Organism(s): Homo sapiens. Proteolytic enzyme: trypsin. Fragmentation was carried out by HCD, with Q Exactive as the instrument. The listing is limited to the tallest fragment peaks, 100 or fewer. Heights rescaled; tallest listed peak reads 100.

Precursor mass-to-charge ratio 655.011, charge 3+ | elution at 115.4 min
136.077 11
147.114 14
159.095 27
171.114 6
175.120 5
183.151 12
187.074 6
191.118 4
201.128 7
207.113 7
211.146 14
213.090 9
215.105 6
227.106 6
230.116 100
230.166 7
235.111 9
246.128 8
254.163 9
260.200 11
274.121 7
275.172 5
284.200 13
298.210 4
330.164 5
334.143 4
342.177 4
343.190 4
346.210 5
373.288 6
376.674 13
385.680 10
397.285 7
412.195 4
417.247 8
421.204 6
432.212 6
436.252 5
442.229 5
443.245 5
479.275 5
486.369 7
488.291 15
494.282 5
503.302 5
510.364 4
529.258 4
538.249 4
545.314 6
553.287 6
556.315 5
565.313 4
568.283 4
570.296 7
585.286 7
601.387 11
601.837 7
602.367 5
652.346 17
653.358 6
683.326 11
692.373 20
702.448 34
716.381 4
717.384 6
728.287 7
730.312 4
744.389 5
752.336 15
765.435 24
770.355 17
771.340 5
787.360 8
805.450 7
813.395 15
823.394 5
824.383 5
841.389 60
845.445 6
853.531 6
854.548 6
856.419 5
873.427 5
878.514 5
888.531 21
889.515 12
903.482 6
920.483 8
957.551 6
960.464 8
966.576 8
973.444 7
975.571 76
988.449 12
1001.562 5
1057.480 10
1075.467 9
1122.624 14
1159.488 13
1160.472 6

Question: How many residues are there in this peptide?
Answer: 17 residues.

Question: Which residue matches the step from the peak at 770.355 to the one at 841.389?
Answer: Spacing 71.034 -> alanine (A), residue mass 71.037.

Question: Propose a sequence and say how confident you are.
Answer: RPEGQDSAFSWTDLLLK, probability 0.99

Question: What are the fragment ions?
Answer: 975.571 -> y(8), 841.389 -> b(8), 702.448 -> y(6), 159.095 -> imm(W), 888.531 -> y(7), 770.355 -> b(7), 488.291 -> y(8)++, 813.395 -> a(8), 752.336 -> b(7)-H2O, 147.114 -> y(1), 1122.624 -> y(9), 376.674 -> b(7)-H2O++, 988.449 -> b(9), 260.200 -> y(2), 601.387 -> y(5), 683.326 -> b(6), 385.680 -> b(7)++, 1057.480 -> b(10)-H2O, 1075.467 -> b(10), 254.163 -> b(2), 787.360 -> b(14)-NH3++, 960.464 -> a(9), 486.369 -> y(4), 373.288 -> y(3), 421.204 -> b(8)++, 957.551 -> y(8)-H2O, 436.252 -> y(7)-NH3++, 479.275 -> y(8)-H2O++, 538.249 -> b(10)++, 730.312 -> b(13)-H2O++, 568.283 -> b(5), 412.195 -> b(8)-H2O++

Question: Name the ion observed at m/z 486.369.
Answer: m/z 486.369 is y(4): the last 4 residues (LLLK), charge 1+.

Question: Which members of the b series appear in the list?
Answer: b2, b5, b6, b7, b8, b9 and b10.

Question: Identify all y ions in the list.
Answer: y1, y2, y3, y4, y5, y6, y7, y8 and y9.